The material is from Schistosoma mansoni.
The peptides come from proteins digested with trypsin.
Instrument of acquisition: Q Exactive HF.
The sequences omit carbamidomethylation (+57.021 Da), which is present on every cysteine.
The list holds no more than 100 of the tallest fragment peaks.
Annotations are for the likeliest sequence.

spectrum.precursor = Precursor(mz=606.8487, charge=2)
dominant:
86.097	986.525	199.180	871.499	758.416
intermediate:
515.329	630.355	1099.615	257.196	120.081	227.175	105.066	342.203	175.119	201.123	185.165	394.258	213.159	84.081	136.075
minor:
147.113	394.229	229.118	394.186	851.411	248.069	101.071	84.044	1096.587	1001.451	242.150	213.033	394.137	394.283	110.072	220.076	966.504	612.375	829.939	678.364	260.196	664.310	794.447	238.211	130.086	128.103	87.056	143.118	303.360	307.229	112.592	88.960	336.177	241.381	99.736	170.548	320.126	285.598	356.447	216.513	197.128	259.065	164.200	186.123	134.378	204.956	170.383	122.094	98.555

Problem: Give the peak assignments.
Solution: {"y1 +R": 175.119, "y4 +QVI": 515.329, "y5 +D": 630.355, "y6 +Q": 758.416, "y7 +L": 871.499, "y8 +D": 986.525, "y9 +I": 1099.615, "b2 +II": 227.175, "b3 +D": 342.203, "a2": 199.180, "int VI-28": 185.165, "int ID-28": 201.123, "int VI": 213.159, "int ID": 229.118, "int LQ": 242.150, "Q-17 immonium": 84.044, "L/I immonium": 86.097, "Q immonium": 101.071}

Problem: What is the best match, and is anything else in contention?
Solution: IIDLQDQVIR, 99%